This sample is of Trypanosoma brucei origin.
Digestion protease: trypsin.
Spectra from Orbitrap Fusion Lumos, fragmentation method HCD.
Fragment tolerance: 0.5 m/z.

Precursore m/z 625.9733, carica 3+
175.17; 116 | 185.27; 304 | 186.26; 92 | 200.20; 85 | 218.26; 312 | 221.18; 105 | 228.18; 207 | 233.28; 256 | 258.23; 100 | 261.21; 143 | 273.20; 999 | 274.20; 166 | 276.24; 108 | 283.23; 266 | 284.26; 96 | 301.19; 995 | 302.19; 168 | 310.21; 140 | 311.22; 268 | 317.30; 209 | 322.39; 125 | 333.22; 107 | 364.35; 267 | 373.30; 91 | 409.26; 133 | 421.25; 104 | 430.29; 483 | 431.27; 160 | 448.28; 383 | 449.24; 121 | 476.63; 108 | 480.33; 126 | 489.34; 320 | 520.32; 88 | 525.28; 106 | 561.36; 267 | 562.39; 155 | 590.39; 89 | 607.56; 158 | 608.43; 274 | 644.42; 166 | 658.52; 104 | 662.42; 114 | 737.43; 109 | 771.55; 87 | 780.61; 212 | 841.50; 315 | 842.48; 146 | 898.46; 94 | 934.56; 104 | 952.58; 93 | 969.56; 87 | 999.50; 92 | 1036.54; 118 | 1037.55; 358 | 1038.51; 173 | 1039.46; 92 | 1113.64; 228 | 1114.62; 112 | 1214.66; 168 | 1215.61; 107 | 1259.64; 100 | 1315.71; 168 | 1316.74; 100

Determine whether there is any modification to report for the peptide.
No modification to report.

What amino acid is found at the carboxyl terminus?
K (lysine).

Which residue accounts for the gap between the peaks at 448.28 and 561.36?
A difference of 113.08 is observed; it matches leucine or isoleucine (L/I), residue mass 113.08.

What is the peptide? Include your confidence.
HYFLTTGSQSQHGDVAK (99%)

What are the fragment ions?
- y2, 218.26
- y3, 317.30
- y5, 489.34
- y8, 841.50
- y8++, 421.25
- y9, 969.56
- y11, 1113.64
- y12, 1214.66
- y13, 1315.71
- y13++, 658.52
- b2, 301.19
- b3, 448.28
- b4, 561.36
- b5, 662.42
- b14++, 780.61
- y2-H2O, 200.20
- y7-NH3, 737.43
- b2-H2O, 283.23
- b3-H2O, 430.29
- b5-H2O, 644.42
- b14-H2O++, 771.55
- a2, 273.20
- b3-H2O isotope, 431.27
- b3 isotope, 449.24
- y8 isotope, 842.48
- y11 isotope, 1114.62
- y12 isotope, 1215.61
- y13 isotope, 1316.74

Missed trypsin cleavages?
There are none.

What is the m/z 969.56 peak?
m/z 969.56 = y9; the last 9 residues (QSQHGDVAK), charge 1+.

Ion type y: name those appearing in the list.
y2, y3, y5, y8, y9, y11, y12 and y13.

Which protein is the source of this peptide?
Uncharacterized protein (Tb10.389.1160, Q388Z1), residues 627 to 643.